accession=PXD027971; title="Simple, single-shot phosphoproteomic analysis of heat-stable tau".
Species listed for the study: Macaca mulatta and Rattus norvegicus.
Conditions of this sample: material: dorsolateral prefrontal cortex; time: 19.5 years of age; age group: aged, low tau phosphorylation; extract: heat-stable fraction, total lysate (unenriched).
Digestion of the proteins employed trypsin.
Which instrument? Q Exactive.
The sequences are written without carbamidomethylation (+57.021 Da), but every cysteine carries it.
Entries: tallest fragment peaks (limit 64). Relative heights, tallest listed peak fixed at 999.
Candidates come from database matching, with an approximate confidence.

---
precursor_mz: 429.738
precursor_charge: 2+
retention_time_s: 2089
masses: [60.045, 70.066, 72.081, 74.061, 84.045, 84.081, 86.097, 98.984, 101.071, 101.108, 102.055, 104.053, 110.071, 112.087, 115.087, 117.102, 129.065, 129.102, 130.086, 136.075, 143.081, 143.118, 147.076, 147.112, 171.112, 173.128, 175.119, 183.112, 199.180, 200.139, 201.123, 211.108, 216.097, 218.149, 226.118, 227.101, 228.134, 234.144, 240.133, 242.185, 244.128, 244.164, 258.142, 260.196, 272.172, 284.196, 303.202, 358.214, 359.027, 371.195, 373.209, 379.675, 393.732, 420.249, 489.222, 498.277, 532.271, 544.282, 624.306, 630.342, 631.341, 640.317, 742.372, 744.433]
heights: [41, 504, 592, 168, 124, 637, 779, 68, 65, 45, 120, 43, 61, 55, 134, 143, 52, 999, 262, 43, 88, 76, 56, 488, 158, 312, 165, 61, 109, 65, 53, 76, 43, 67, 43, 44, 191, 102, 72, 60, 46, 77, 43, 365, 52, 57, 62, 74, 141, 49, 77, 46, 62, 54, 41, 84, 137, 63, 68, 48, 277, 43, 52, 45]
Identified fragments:
mz,ion
147.112,y1
303.202,y3
532.271,y6
631.341,y7
228.134,b2
129.102,y1-H2O
130.086,y1-NH3
742.372,y8-NH3
371.195,y8-H2O^2
211.108,b2-NH3
200.139,a2
72.081,imm. V
84.045,imm. Q-NH3
84.081,imm. K-NH3
101.071,imm. Q
101.108,imm. K
Proposed peptide: VQVGGDGVK 98%
Chemical formula: C36H63N11O13; Matched intensity: 44%; Backbone bonds with an ion: 4 of 8; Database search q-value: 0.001; Taxon: Macaca mulatta